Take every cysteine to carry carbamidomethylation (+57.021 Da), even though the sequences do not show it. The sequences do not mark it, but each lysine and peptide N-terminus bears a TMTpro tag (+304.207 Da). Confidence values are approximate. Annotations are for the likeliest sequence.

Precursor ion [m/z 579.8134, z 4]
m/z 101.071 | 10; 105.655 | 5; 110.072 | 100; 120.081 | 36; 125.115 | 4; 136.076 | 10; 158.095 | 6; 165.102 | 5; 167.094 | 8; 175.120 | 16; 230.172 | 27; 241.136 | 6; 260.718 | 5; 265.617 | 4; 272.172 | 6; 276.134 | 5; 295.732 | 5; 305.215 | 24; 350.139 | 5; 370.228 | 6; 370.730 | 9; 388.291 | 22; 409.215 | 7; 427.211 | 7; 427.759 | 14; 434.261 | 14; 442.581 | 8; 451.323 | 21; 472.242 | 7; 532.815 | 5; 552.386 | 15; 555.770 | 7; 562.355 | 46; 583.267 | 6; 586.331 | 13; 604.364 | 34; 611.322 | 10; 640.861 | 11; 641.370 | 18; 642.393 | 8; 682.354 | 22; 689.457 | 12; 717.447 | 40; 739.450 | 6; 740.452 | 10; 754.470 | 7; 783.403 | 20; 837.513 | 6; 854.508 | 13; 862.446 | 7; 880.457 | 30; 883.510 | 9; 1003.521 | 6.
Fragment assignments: y1 at 175.120, y3 at 409.215, y5 at 611.322, y6 at 682.354, y7 at 783.403, y8 at 880.457, b1 at 434.261, b3 at 604.364, b4 at 717.447, b5 at 854.508, b5^2 at 427.759, b8^2 at 586.331, y1-17 at 158.095, y8-18 at 862.446, a4 at 689.457, internal PTATT at 472.242, internal PYGHQ at 583.267, Q immonium at 101.071, H immonium at 110.072, F immonium at 120.081, Y immonium at 136.076, tag ion at 305.215
Putative peptide: ELGIHPYGHQPTATTFSR
Conf.: fairly confident
PTMs: only the fixed ones | Calculated mass: 2315.1983 Da | Precursor error: +11.3 ppm | Bonds covered: 11 of 17 | Protein's organism: Mus musculus | Observed mass: 2315.224 Da | Order not shown by the fragments: L2-G3, P6-G8, H9-Q10, F16-S17

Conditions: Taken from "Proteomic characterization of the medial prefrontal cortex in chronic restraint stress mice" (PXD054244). Sample organism: Mus musculus. The sample: material: medial prefrontal cortex. Protease used: trypsin. Instrument: Orbitrap Fusion Lumos.